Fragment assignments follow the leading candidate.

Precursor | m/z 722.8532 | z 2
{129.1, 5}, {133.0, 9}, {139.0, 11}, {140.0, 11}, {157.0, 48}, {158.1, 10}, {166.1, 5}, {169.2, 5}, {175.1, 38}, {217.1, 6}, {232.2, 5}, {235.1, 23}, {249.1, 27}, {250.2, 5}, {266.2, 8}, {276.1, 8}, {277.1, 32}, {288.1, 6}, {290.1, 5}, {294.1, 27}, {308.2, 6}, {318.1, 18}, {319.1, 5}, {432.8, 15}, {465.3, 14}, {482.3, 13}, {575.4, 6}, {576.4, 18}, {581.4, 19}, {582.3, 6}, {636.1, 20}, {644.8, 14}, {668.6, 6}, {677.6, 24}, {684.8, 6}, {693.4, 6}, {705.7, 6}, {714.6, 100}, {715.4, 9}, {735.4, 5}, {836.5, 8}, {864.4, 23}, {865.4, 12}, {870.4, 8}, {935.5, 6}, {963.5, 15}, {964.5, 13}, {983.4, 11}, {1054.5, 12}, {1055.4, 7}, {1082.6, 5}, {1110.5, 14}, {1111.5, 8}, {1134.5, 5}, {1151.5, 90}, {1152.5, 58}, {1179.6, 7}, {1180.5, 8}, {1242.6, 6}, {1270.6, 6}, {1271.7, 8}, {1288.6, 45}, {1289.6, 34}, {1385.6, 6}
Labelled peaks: 175.1 y1 +R | 581.4 y4 +VFC[+57.0215] | 870.4 y6 +C[+57.0215]E | 983.4 y7 +L | 1054.5 y8 +A | 1151.5 y9 +P | 576.4 y9++ | 1288.6 y10 +H | 644.8 y10++ | 294.1 b2 +RH | 575.4 b5 +PAL | 735.4 b6 +C[+57.0215] | 864.4 b7 +E | 432.8 b7++ | 963.5 b8 +V | 1110.5 b9 +F | 157.0 y1-H2O | 318.1 y2-NH3 | 693.4 y5-NH3 | 1134.5 y9-NH3 | 276.1 b2-H2O | 277.1 b2-NH3 | 129.1 a1 | 266.2 a2 | 836.5 a7 | 935.5 a8 | 1082.6 a9 | 1242.6 a10 | 482.3 y3 or b8++ | 582.3 y4 isotope | 865.4 b7 isotope | 1055.4 y8 isotope | 1111.5 b9 isotope | 1152.5 y9 isotope | 1289.6 y10 isotope
Interpretation: RHPALC[+57.0215]EVFC[+57.0215]R
Match confidence: confident, 99%
PTMs: carbamidomethylation on C6 and carbamidomethylation on C10 | Chemical formula: C61H97N21O16S2 | Calculated monoisotopic mass: 1443.6864 Da | Precursor error: +3.8 ppm | Matched intensity: 64% | Cleavages seen: 10 of 10 | Measured neutral mass: 1443.692 Da

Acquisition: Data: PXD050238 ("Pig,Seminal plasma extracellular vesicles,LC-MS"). The biological source of the sample is Sus scrofa domesticus. Experimental condition: strain: Yorkshire; material: seminal plasma extracellular vesicles; extract: ultracentrifugation-isolated vesicles, urea lysis, FASP trypsin digest. Peptides were generated by digestion with trypsin. Acquisition details: instrument Orbitrap Fusion, fragmentation HCD. The fragment scans are low resolution (about ±0.5 m/z).